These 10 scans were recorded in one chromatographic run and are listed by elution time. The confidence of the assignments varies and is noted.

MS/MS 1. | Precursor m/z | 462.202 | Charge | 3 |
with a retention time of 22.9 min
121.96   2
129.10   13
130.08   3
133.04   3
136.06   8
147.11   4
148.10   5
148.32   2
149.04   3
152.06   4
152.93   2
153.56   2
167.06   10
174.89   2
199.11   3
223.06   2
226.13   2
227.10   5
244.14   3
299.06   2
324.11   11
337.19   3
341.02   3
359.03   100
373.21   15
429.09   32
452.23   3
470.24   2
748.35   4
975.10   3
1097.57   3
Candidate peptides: {"RS[Phospho]PESC[Carbamidomethyl]SKPEK": "65%", "RSPES[Phospho]C[Carbamidomethyl]SKPEK": "25%", "RSPESC[Carbamidomethyl]S[Phospho]KPEK": "10%"}
Peak identities, assuming the first:
121.96   2 none
129.10   13 y1-H2O
130.08   3 y1-NH3
133.04   3 imm. C(cam)
136.06   8 none
147.11   4 y1
148.10   5 none
148.32   2 none
149.04   3 none
152.06   4 none
152.93   2 none
153.56   2 none
167.06   10 none
174.89   2 none
199.11   3 none
223.06   2 none
226.13   2 b2-H3PO4
227.10   5 none
244.14   3 none
299.06   2 none
324.11   11 b2
337.19   3 none
341.02   3 none
359.03   100 none
373.21   15 y3
429.09   32 none
452.23   3 b4-H3PO4
470.24   2 none
748.35   4 y6
975.10   3 none
1097.57   3 none

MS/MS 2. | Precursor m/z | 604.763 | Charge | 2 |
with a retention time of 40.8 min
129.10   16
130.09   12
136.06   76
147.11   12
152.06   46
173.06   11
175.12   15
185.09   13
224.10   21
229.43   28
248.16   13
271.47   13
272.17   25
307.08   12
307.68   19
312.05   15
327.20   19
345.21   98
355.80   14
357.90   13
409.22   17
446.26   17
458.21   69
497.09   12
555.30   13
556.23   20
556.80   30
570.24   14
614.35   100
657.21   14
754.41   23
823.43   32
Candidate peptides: {"DGPSS[Phospho]APATPTK": "80%", "DGPS[Phospho]SAPATPTK": "20%"}
Peak identities, assuming the first:
129.10   16 y1-H2O
130.09   12 y1-NH3
136.06   76 none
147.11   12 y1
152.06   46 none
173.06   11 b2
175.12   15 none
185.09   13 none
224.10   21 none
229.43   28 none
248.16   13 y2
271.47   13 none
272.17   25 none
307.08   12 none
307.68   19 y6^2
312.05   15 none
327.20   19 y3-H2O
345.21   98 y3
355.80   14 none
357.90   13 none
409.22   17 none
446.26   17 y4
458.21   69 none
497.09   12 none
555.30   13 none
556.23   20 none
556.80   30 none
570.24   14 none
614.35   100 y6
657.21   14 none
754.41   23 y8-H3PO4
823.43   32 none

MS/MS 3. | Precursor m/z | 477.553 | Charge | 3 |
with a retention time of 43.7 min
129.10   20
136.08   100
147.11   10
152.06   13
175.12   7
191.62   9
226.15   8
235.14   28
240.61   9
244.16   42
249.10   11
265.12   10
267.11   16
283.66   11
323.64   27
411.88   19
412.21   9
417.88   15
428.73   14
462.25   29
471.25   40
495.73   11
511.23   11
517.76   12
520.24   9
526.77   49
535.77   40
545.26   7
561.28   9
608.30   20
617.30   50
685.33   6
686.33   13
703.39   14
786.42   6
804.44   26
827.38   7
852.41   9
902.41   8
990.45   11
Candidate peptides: {"VYEHTSRFS[Phospho]PK": "90%", "VYEHTS[Phospho]RFSPK": "5%"}
Peak identities, assuming the first:
129.10   20 y1-H2O
136.08   100 imm. Y
147.11   10 y1
152.06   13 none
175.12   7 none
191.62   9 none
226.15   8 y2-H2O
235.14   28 a2
240.61   9 none
244.16   42 y2
249.10   11 internal-EH-H2O
265.12   10 none
267.11   16 internal-EH
283.66   11 none
323.64   27 none
411.88   19 none
412.21   9 none
417.88   15 none
428.73   14 none
462.25   29 none
471.25   40 y8-H3PO4^2
495.73   11 none
511.23   11 b4-H2O
517.76   12 none
520.24   9 y8^2
526.77   49 none
535.77   40 y9-H3PO4^2
545.26   7 b9-H3PO4^2
561.28   9 none
608.30   20 none
617.30   50 y10-H3PO4^2
685.33   6 none
686.33   13 none
703.39   14 y6-H3PO4
786.42   6 none
804.44   26 y7-H3PO4
827.38   7 none
852.41   9 none
902.41   8 y7
990.45   11 none

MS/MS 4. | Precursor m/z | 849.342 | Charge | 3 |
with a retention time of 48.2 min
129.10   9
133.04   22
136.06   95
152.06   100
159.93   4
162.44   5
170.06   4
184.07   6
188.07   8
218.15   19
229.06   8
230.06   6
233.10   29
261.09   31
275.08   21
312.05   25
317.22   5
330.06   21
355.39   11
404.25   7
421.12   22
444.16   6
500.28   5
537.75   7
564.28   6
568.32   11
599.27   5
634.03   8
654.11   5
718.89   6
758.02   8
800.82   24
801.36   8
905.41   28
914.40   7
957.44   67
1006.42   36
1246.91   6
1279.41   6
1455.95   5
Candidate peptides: {"MEC[Carbamidomethyl]NPSQVNGSRNS[Phospho]PDEC[Carbamidomethyl]SVAK": "85%", "MEC[Carbamidomethyl]NPSQVNGS[Phospho]RNSPDEC[Carbamidomethyl]SVAK": "15%"}
Peak identities, assuming the first:
129.10   9 y1-H2O
133.04   22 imm. C(cam)
136.06   95 none
152.06   100 none
159.93   4 none
162.44   5 none
170.06   4 none
184.07   6 none
188.07   8 none
218.15   19 y2
229.06   8 none
230.06   6 none
233.10   29 a2
261.09   31 b2
275.08   21 internal-C[Carbamidomethyl]N
312.05   25 none
317.22   5 y3
330.06   21 none
355.39   11 none
404.25   7 y4
421.12   22 b3
444.16   6 none
500.28   5 none
537.75   7 none
564.28   6 y5
568.32   11 none
599.27   5 none
634.03   8 none
654.11   5 none
718.89   6 none
758.02   8 none
800.82   24 y14^2
801.36   8 y15-H3PO4^2
905.41   28 y8
914.40   7 y16^2
957.44   67 y18-H3PO4^2
1006.42   36 y18^2
1246.91   6 none
1279.41   6 none
1455.95   5 none

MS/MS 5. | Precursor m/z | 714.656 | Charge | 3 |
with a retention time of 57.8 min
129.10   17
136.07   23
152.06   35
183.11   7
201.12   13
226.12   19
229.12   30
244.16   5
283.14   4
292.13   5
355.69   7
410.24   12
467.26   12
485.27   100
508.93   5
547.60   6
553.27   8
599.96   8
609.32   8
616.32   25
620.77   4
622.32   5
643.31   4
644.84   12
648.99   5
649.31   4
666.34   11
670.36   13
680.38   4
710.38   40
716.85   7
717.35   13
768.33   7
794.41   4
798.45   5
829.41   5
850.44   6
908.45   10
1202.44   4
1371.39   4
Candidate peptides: {"LDTGPQS[Phospho]LSGKST[Phospho]PQPPSGK": "20%", "LDTGPQS[Phospho]LSGKS[Phospho]TPQPPSGK": "15%", "LDTGPQSLS[Phospho]GKST[Phospho]PQPPSGK": "15%", "LDTGPQSLS[Phospho]GKS[Phospho]TPQPPSGK": "10%"}
Peak identities, assuming the first:
129.10   17 y1-H2O
136.07   23 none
152.06   35 none
183.11   7 none
201.12   13 a2
226.12   19 internal-PQ
229.12   30 b2
244.16   5 none
283.14   4 internal-GPQ
292.13   5 none
355.69   7 y7^2
410.24   12 none
467.26   12 y5-H2O
485.27   100 y5
508.93   5 none
547.60   6 none
553.27   8 none
599.96   8 none
609.32   8 none
616.32   25 none
620.77   4 none
622.32   5 none
643.31   4 none
644.84   12 none
648.99   5 none
649.31   4 none
666.34   11 none
670.36   13 none
680.38   4 none
710.38   40 y7
716.85   7 y14-H3PO4^2
717.35   13 none
768.33   7 none
794.41   4 b8-H3PO4
798.45   5 none
829.41   5 y16-H3PO4^2
850.44   6 none
908.45   10 y18-H3PO4^2
1202.44   4 none
1371.39   4 none

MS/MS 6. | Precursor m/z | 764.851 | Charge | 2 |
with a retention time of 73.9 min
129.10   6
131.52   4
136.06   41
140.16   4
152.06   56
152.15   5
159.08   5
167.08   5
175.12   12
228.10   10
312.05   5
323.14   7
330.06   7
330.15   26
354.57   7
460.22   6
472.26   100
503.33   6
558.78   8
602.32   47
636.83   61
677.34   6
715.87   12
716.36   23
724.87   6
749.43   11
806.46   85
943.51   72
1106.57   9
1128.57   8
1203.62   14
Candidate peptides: {"SAS[Phospho]PYHGFTIVNR": "98%"}
Peak identities:
129.10   6 none
131.52   4 none
136.06   41 none
140.16   4 none
152.06   56 none
152.15   5 none
159.08   5 b2
167.08   5 none
175.12   12 y1
228.10   10 b3-H3PO4
312.05   5 none
323.14   7 none
330.06   7 none
330.15   26 none
354.57   7 none
460.22   6 none
472.26   100 y8^2
503.33   6 none
558.78   8 none
602.32   47 y10^2
636.83   61 y11-H3PO4^2
677.34   6 none
715.87   12 precursor-H3PO4^2
716.36   23 none
724.87   6 none
749.43   11 y6
806.46   85 y7
943.51   72 y8
1106.57   9 y9
1128.57   8 none
1203.62   14 y10

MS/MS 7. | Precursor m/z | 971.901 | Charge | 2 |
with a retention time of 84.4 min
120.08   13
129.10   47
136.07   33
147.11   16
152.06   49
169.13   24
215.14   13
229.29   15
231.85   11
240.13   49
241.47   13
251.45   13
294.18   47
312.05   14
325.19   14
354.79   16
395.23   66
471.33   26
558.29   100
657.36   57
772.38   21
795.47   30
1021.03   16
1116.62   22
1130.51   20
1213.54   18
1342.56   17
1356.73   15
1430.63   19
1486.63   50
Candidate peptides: {"GSLTGSET[Phospho]DNEDVYTFK": "70%", "GSLTGS[Phospho]ETDNEDVYTFK": "30%"}
Peak identities, assuming the first:
120.08   13 imm. F
129.10   47 y1-H2O
136.07   33 none
147.11   16 y1
152.06   49 none
169.13   24 none
215.14   13 internal-LT
229.29   15 none
231.85   11 none
240.13   49 b3-H2O
241.47   13 none
251.45   13 none
294.18   47 y2
312.05   14 none
325.19   14 none
354.79   16 none
395.23   66 y3
471.33   26 none
558.29   100 y4
657.36   57 y5
772.38   21 y6
795.47   30 none
1021.03   16 none
1116.62   22 none
1130.51   20 y9
1213.54   18 y10-H3PO4
1342.56   17 y11-H3PO4
1356.73   15 none
1430.63   19 none
1486.63   50 y13-H3PO4

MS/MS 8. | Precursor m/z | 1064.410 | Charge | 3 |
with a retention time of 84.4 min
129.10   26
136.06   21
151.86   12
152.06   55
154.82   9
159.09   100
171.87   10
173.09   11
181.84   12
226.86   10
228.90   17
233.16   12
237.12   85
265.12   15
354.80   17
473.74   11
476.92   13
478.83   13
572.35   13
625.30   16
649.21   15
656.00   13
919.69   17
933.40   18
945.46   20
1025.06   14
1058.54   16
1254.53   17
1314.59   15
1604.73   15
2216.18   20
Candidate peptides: {"TYWNDSC[Carbamidomethyl]GEDMEAS[Phospho]DYELEDETRPAK": "45%", "TYWNDS[Phospho]C[Carbamidomethyl]GEDMEASDYELEDETRPAK": "10%"}
Peak identities, assuming the first:
129.10   26 y1-H2O
136.06   21 none
151.86   12 none
152.06   55 none
154.82   9 none
159.09   100 imm. W
171.87   10 none
173.09   11 none
181.84   12 none
226.86   10 none
228.90   17 none
233.16   12 none
237.12   85 a2
265.12   15 b2
354.80   17 none
473.74   11 none
476.92   13 none
478.83   13 none
572.35   13 y5
625.30   16 none
649.21   15 none
656.00   13 none
919.69   17 none
933.40   18 y16-H3PO4^2
945.46   20 y8
1025.06   14 none
1058.54   16 y9
1254.53   17 none
1314.59   15 none
1604.73   15 none
2216.18   20 none

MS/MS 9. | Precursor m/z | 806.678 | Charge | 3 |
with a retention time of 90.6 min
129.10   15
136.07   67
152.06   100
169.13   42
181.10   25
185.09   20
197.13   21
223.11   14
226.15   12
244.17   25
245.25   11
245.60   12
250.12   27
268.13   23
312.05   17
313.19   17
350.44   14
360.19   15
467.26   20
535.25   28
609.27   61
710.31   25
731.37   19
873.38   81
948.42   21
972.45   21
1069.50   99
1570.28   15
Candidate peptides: {"YSPTSPTYS[Phospho]PTSPVYTPTS[Phospho]PK": "25%", "YSPTS[Phospho]PTYSPTSPVYTPTS[Phospho]PK": "20%", "YS[Phospho]PTSPTYSPTSPVYTPTS[Phospho]PK": "15%", "YSPTSPTY[Phospho]SPTSPVYTPTS[Phospho]PK": "10%"}
Peak identities, assuming the first:
129.10   15 y1-H2O
136.07   67 imm. Y
152.06   100 none
169.13   42 none
181.10   25 none
185.09   20 internal-SP
197.13   21 internal-PV
223.11   14 a2
226.15   12 y2-H2O
244.17   25 y2
245.25   11 none
245.60   12 none
250.12   27 none
268.13   23 none
312.05   17 none
313.19   17 y3-H3PO4
350.44   14 none
360.19   15 none
467.26   20 none
535.25   28 y9^2
609.27   61 y5
710.31   25 y6
731.37   19 none
873.38   81 y7
948.42   21 none
972.45   21 y8
1069.50   99 y9
1570.28   15 none

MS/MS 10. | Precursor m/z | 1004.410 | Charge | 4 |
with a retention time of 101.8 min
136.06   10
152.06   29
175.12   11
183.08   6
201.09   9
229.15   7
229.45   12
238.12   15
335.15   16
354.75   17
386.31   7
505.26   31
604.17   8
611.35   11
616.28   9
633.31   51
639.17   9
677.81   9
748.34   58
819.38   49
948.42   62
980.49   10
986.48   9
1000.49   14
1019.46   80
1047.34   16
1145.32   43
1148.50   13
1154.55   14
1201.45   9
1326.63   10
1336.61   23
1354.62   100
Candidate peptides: {"EAPERPSLEDTEPSDS[Phospho]GDEMMDPASLEAEADQGLC[Carbamidomethyl]R": "35%", "EAPERPSLEDTEPSDSGDEMMDPAS[Phospho]LEAEADQGLC[Carbamidomethyl]R": "30%", "EAPERPSLEDTEPS[Phospho]DSGDEMMDPASLEAEADQGLC[Carbamidomethyl]R": "20%"}
Peak identities, assuming the first:
136.06   10 none
152.06   29 none
175.12   11 y1
183.08   6 b2-H2O
201.09   9 b2
229.15   7 none
229.45   12 none
238.12   15 none
335.15   16 y2
354.75   17 none
386.31   7 none
505.26   31 y4
604.17   8 none
611.35   11 none
616.28   9 y5-NH3
633.31   51 y5
639.17   9 internal-PSDS[Phospho]GD
677.81   9 b12^2
748.34   58 y6
819.38   49 y7
948.42   62 y8
980.49   10 none
986.48   9 none
1000.49   14 none
1019.46   80 y9
1047.34   16 none
1145.32   43 none
1148.50   13 y10
1154.55   14 none
1201.45   9 none
1326.63   10 none
1336.61   23 b12-H2O
1354.62   100 b12

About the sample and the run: In terms of species, the sample is from Homo sapiens. Digestion enzyme: trypsin. Acquisition was done on Q Exactive.